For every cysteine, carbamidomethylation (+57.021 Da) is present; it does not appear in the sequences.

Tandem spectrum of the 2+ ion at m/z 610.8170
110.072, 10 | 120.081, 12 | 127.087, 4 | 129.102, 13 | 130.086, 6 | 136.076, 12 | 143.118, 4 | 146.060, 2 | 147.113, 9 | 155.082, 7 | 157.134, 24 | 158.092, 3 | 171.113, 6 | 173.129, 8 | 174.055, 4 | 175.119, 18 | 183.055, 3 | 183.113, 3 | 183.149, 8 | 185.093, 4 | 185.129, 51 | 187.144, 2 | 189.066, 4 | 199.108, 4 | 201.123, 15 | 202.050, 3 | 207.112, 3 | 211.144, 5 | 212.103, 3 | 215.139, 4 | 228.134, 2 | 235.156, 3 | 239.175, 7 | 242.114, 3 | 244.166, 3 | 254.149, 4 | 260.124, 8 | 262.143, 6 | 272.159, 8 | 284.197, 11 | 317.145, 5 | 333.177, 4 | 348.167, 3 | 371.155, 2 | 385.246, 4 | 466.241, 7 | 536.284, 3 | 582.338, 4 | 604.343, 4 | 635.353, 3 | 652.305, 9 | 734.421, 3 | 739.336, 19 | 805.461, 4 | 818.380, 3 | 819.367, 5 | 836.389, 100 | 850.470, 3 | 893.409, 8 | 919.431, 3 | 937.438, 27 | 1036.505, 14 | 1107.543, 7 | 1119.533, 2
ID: IAVTPSGETW[Trp->Kynurenin]R - 0.90
Mods: oxidation to kynurenine on W10; Calculated mass: 1219.6197 Da; Precursor error: -0.2 ppm; Matched intensity: 67%; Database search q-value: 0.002; Measured neutral mass: 1219.619 Da; Order taken from the database: G7-E8, T9-W10
Ions assigned:
- internal AV-CO, 143.118
- a2, 157.134
- y1-NH3, 158.092
- internal AV, 171.113
- internal VT-CO, 173.129
- y1, 175.119
- internal VT-H2O, 183.113
- internal PS, 185.093
- b2, 185.129
- internal TP, 199.108
- internal VT, 201.123
- internal PSG, 242.114
- internal AVT-H2O, 254.149
- internal AVT, 272.159
- b3, 284.197
- y2-NH3, 348.167
- internal PSGE, 371.155
- b4, 385.246
- y3, 466.241
- y5, 652.305
- y6, 739.336
- y7-H2O, 818.380
- y7-NH3, 819.367
- y7, 836.389
- y8-H2O, 919.431
- y8, 937.438
- y9, 1036.505
- y10, 1107.543

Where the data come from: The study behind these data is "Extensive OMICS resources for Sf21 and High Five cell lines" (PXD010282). The study's record names Spodoptera frugiperda and Trichoplusia ni. The proteins underwent trypsin digestion. Fragment peaks have been charge-reduced to 1+ wherever their charge could be determined.